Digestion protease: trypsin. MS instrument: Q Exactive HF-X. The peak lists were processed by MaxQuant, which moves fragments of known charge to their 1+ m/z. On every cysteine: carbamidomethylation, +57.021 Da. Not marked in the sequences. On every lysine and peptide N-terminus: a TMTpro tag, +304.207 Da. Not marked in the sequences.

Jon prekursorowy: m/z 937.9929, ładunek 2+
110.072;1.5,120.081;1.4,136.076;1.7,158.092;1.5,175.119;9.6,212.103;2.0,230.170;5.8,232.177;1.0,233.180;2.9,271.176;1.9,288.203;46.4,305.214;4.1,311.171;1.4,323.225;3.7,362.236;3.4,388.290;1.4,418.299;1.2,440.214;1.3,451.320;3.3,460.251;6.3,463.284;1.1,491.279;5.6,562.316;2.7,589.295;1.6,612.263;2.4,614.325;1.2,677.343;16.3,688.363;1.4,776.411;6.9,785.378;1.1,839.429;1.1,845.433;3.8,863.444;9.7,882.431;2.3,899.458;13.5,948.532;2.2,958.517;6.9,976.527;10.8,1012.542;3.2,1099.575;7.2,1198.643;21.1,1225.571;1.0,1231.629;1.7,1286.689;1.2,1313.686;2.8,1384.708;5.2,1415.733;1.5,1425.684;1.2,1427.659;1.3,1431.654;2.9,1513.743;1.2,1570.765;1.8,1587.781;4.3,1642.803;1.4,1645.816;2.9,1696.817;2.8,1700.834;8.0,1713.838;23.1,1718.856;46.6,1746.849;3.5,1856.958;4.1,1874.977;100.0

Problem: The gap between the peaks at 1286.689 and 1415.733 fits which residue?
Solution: The gap comes to 129.044. The residue that fits is glutamate (E), residue mass 129.043.

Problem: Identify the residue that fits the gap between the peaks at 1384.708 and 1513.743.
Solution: The spacing comes out at 129.035. That corresponds to glutamate (E), residue mass 129.043.

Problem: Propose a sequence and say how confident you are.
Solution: GEADVSLPNVEGDLR (prob. 99%)

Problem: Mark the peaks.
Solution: 1874.977 [precursor], 288.203 [y2], 1198.643 [y11], 677.343 [b4], 899.458 [y8], 976.527 [b7], 863.444 [b6], 175.119 [y1], 1099.575 [y10], 776.411 [b5], 958.517 [b7-H2O], 460.251 [y4], 491.279 [b2], 1384.708 [y13], 1587.781 [b13], 305.214 [intact tag], 845.433 [b6-H2O], 362.236 [b1], 1012.542 [y9], 562.316 [b3], 612.263 [int PNVEGD], 882.431 [y8-NH3], 948.532 [a7], 212.103 [int PN], 271.176 [y2-NH3], 1570.765 [b13-NH3], 589.295 [y5], 1415.733 [b11], 158.092 [y1-NH3], 688.363 [y6], 311.171 [int PNV], 440.214 [int PNVE], 1286.689 [b10], 1513.743 [y14], 785.378 [y7-NH3], 463.284 [a2]

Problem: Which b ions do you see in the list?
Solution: b1, b2, b3, b4, b5, b6, b7, b10, b11 and b13.

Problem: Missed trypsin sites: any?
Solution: Missed cleavages: none.

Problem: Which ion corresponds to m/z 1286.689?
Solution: The ion b10 accounts for m/z 1286.689: the first 10 residues (GEADVSLPNV), charge 1+.